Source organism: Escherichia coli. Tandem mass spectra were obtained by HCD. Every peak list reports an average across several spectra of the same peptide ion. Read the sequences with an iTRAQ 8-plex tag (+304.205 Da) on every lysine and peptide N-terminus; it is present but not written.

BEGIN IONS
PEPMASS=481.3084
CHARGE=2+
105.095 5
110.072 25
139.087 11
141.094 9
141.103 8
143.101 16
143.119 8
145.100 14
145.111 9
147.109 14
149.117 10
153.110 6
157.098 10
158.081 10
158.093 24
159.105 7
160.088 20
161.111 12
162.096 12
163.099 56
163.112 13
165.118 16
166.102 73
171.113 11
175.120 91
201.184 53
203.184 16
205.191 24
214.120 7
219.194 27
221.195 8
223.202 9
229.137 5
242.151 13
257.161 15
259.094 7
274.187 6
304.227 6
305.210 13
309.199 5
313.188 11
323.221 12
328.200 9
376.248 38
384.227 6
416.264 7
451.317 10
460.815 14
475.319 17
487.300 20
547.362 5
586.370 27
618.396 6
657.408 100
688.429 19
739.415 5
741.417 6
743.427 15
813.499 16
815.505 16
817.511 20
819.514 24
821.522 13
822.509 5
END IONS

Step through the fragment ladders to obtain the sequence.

The 2+ precursor ion, m/z 481.3084, has neutral mass 960.602 Da.

The y series goes from the C-terminus, and its starting value is water plus a proton (19.018):
y1 175.120: +156.102 = R
y2 274.187: +99.067 = V
y4 416.264: +142.077 = possibly A + A
y5 487.300: +71.036 = A
y6 586.370: +99.070 = V
Delta (MH+ - last y): 375.24 = A with the terminal +304.21

Series: b; read from: N-terminus; start: a proton (1.007):
b1 376.248: +375.241 = A with the terminal +304.21
b2 475.319: +99.071 = V
b? 688.429: +213.110 = a gap that could be G + R, or N + V
End of the b ladder to MH+ - H2O: 255.17 = a gap that could be R + V

Sequence with mass gaps: AVA<142.077>VR.

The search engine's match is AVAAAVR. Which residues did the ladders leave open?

- AA: calculated 142.074, observed 142.077
Whole peptide: calculated 960.602 Da, measured 960.602.

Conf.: 99%
Fragment matches: y1 at 175.12, y2 at 274.19, y4 at 416.26, y5 at 487.30, y6 at 586.37, b1 at 376.25, b2 at 475.32, b5 at 688.43, y1-NH3 at 158.09, y2-NH3 at 257.16, y3-NH3 at 328.20, int AAA at 214.12, int VAA at 242.15, int VAAA at 313.19, cleaved tag at 305.21